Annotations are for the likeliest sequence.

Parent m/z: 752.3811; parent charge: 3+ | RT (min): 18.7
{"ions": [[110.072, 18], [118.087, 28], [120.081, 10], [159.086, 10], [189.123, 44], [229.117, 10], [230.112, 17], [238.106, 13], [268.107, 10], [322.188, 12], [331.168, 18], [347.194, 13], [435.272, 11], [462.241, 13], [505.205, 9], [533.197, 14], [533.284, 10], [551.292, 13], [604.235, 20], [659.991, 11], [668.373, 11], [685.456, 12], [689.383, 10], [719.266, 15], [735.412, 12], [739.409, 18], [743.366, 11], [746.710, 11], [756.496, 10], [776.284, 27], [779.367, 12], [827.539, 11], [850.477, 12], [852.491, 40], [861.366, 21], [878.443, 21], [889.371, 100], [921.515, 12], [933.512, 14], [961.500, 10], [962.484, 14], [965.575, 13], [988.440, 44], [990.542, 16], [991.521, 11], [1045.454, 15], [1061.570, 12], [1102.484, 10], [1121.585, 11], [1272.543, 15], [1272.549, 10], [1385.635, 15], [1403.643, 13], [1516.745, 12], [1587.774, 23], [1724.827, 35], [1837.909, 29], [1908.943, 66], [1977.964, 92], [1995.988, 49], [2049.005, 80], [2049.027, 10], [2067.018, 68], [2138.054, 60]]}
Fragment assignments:
mz,ion
118.087,y1
189.123,y2
347.194,y4
668.373,y7
739.409,y8
852.491,y9
965.575,y10
533.197,b4
604.235,b5
719.266,b6
776.284,b7
889.371,b8
988.440,b9
1045.454,b10
1102.484,b11
1403.643,b14
1516.745,b15
1587.774,b16
1724.827,b17
1837.909,b18
1908.943,b19
1995.988,b20
2067.018,b21
2138.054,b22
1272.549,b13-H2O
1385.635,b14-H2O
1977.964,b20-H2O
2049.005,b21-H2O
505.205,a4
746.710,parent-NH3+++
230.112,internal ASA
322.188,internal LAH
435.272,internal LLAH
110.072,imm. H
120.081,imm. F
What it could be:
- FC[+45.9877]VHADGIVGGSTLLAHIASAAV [very strong, 99%]
Molecular formula: C99H159N27O29S2; Mass error: -1.1 ppm; Bond coverage: 18 of 22; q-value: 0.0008; Source protein: 3-methylcrotonyl-CoA carboxylase, putative (Tb08.10K10.840, Q57YQ4); Precursor neutral mass: 2254.121 Da

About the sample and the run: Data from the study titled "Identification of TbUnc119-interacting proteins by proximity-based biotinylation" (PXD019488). Organism(s): Trypanosoma brucei. Sample details: strain: procyclic form; material: cells; genotype: N-terminal BioID2 fusion of TbUnc119 (3HA-BioID2-TbUnc119), cumate-inducible; treatment: proximity biotinylation bait: TbUnc119; extract: streptavidin affinity-purified biotinylated proteins, on-bead trypsin digest. Cleaved with trypsin. Data acquired on TripleTOF 5600.